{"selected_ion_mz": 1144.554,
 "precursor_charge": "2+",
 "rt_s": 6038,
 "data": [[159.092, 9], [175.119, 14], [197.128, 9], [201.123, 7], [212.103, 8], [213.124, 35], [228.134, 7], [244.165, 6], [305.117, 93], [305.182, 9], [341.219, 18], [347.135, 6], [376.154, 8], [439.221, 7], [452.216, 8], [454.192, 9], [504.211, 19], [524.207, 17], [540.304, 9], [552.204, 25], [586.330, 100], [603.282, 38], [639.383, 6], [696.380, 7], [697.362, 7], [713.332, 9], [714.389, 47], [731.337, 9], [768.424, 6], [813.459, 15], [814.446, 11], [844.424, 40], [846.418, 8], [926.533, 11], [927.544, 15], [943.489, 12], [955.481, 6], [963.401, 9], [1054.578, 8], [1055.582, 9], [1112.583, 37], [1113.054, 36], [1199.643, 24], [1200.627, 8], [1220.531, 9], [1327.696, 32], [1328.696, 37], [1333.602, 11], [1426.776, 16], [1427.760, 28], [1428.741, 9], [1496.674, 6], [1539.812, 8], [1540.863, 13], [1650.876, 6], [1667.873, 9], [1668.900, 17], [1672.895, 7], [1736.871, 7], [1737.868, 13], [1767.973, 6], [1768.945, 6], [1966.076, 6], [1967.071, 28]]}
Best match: (+42.01)-AGEDHPWQGSILYNLLM(+15.99)SAK
Match confidence: fairly confident
Other contenders: n/a
PTMs: acetylation on the N-terminus and oxidation on M17
Formula: C102H154N26O32S
Monoisotopic mass: 2287.0943 Da
Explained intensity: 12%
Cleavages seen: 7 of 19
Source protein: Nuclear receptor subfamily 0 group B member 1 (Nr0b1, Q61066)
Observed mass: 2287.093 Da
Stretches of unproven order: A1-H5, P6-Q8, G9-I11, N14-L16, S18-K20
Interpreted peaks: 305.182 y3, 452.216 y4, 955.481 y8, 552.204 b5, 963.401 b8, 1220.531 b11, 1333.602 b12, 1496.674 b13, 201.123 y2-17, 1672.895 y15-64, 524.207 a5, 159.092 W immonium

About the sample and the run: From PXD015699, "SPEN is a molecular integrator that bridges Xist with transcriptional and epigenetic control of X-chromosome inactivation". In terms of species, the sample is from Mus musculus. Conditions of this sample: material: nuclear extract; extract: GFP-trap immunoprecipitate. Proteins were subjected to digestion with trypsin. For these measurements the instrument was Q Exactive HF-X and fragmentation was done by HCD.